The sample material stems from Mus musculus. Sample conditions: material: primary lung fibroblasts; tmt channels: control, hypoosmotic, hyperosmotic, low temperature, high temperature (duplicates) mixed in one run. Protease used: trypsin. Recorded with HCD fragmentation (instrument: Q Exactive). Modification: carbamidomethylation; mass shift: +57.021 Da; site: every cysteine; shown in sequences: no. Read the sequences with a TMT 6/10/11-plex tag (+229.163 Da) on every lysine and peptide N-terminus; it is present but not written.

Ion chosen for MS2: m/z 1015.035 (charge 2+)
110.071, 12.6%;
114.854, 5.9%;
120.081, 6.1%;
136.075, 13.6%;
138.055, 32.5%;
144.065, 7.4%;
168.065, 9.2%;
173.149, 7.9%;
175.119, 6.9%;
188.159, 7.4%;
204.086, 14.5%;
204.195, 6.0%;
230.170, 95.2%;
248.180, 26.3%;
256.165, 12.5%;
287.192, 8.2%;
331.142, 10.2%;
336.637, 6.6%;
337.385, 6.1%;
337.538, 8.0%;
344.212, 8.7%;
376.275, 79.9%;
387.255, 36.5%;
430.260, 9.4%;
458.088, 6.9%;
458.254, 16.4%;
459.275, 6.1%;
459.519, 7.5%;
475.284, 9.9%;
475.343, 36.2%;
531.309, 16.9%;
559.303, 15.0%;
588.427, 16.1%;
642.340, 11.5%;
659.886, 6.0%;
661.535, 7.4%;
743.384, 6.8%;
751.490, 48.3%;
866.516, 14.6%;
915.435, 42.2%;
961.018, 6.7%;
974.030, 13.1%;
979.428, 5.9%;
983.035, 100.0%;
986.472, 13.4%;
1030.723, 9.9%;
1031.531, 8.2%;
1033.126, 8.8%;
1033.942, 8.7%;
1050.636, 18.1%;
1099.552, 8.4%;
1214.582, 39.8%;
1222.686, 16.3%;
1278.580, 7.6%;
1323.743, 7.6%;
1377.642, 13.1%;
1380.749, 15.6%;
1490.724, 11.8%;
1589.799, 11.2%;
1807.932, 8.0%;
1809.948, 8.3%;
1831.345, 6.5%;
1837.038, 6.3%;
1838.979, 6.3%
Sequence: GGNTM[Oxidation]TGDAIDYLVK
Estimated confidence: 0.99
Next best: none found
Mods: oxidation on M5 | Molecular formula: C82[13C]8H147N19[15N]2O29S | Matched intensity: 65% | Bonds covered: 12 of 14 | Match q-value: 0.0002 | Taxon: Mus musculus | Residues whose order the peaks leave open: G7-D8, A9-I10
Marked peaks: 376.275 y1; 475.343 y2; 588.427 y3; 751.490 y4; 866.516 y5; 1050.636 y7; 1222.686 y9; 1323.743 y10; 287.192 b1; 344.212 b2; 458.254 b3; 559.303 b4; 979.428 b8; 1278.580 b11; 642.340 b5-CH4SO; 743.384 b6-CH4SO; 915.435 b8-CH4SO; 986.472 b9-CH4SO; 1099.552 b10-CH4SO; 1214.582 b11-CH4SO; 1377.642 b12-CH4SO; 1490.724 b13-CH4SO; 1589.799 b14-CH4SO; 430.260 a3; 531.309 a4; 983.035 prec-CH4SO 2+; 136.075 immonium Y; 230.170 whole tag